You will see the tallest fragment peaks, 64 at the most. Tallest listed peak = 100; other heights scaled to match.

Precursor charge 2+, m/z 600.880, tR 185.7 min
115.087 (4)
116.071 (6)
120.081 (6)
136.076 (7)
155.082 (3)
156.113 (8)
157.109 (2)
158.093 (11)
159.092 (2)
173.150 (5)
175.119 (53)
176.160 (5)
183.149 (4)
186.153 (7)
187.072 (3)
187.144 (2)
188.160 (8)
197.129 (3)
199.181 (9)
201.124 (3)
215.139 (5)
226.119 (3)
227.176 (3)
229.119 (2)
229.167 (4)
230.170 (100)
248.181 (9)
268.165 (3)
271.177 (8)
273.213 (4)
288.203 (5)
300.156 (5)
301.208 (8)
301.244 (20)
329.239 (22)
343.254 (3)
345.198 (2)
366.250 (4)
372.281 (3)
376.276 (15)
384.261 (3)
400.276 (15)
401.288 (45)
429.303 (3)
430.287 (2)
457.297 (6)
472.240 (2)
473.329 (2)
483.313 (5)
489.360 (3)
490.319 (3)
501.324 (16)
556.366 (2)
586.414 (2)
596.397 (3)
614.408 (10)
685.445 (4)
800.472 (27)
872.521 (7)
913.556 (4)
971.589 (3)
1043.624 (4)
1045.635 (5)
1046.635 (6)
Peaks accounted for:
m/z 175.12: y1 +R
m/z 288.20: y2 +I
m/z 401.29: y3 +L
m/z 872.52: y8
m/z 329.24: b1 +(+229.16)-V
m/z 400.28: b2 +A
m/z 501.32: b3 +T
m/z 614.41: b4 +L
m/z 685.45: b5 +A
m/z 800.47: b6 +D
m/z 913.56: b7 +L
m/z 157.11: y1-H2O
m/z 158.09: y1-NH3
m/z 271.18: y2-NH3
m/z 384.26: y3-NH3
m/z 483.31: b3-H2O
m/z 596.40: b4-H2O
m/z 301.24: a1
m/z 372.28: a2
m/z 473.33: a3
m/z 586.41: a4
m/z 187.07: internal AD
m/z 187.14: internal TL-CO
m/z 197.13: internal TL-H2O
m/z 199.18: internal LI-CO
m/z 201.12: internal DL-CO
m/z 215.14: internal TL
m/z 227.18: internal LI
m/z 229.12: internal DL
m/z 300.16: internal LAD
m/z 230.17: cleaved tag
Assignment: (+229.16)-VATLADLIR (0.99)
Modifications: a TMT 6/10/11-plex tag on the N-terminus
Chemical formula: C51[13C]4H98N13[15N]O15
Monoisotopic mass: 1199.7441 Da
Backbone bonds with an ion: 8 of 8
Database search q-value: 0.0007
Measured neutral mass: 1199.745 Da
Residues whose order the peaks leave open: none

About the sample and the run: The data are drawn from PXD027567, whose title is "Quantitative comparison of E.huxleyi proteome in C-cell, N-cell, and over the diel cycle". Species of origin: Emiliania huxleyi. Quantitative TMT proteomics of whole-cell Emiliania huxleyi proteome over a 24 hour light/dark cycle, and comparing calcifying C-cells with non-calcifying N-cells. The design samples time points across the diel cycle. The protease here was trypsin. Setup: Q Exactive HF, HCD.